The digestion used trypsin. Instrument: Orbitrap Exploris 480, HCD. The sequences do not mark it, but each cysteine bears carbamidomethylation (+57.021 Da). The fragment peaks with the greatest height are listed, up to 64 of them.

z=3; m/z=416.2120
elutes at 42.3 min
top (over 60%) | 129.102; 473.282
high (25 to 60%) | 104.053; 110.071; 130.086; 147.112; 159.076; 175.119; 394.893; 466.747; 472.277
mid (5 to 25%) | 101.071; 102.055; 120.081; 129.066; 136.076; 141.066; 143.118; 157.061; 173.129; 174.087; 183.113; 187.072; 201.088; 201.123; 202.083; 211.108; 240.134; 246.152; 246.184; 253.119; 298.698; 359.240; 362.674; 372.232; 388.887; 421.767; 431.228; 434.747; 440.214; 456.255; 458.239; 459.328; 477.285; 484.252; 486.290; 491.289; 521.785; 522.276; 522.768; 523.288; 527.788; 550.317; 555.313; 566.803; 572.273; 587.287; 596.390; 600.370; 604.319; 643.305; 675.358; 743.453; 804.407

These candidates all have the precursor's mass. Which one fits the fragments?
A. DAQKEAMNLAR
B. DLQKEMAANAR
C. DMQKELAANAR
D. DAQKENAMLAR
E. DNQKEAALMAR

Candidate A. Matched b and y ions: 11 for A, 3 for B, 3 for C, 8 for D and 2 for E.

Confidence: firm, 99%
Explained peaks:
immonium Q: 101.071
immonium E: 102.055
immonium M: 104.053
a_2: 159.076
y_1: 175.119
b_2: 187.072
y_2: 246.152
y_3: 359.240
y_4-NH3: 456.255
y_8-NH3++: 458.239
y_8++: 466.747
y_4: 473.282
y_9-H2O++: 521.785
y_9-NH3++: 522.276
b_5: 572.273
y_5-NH3: 587.287
y_5: 604.319
b_6: 643.305
y_6: 675.358
y_7: 804.407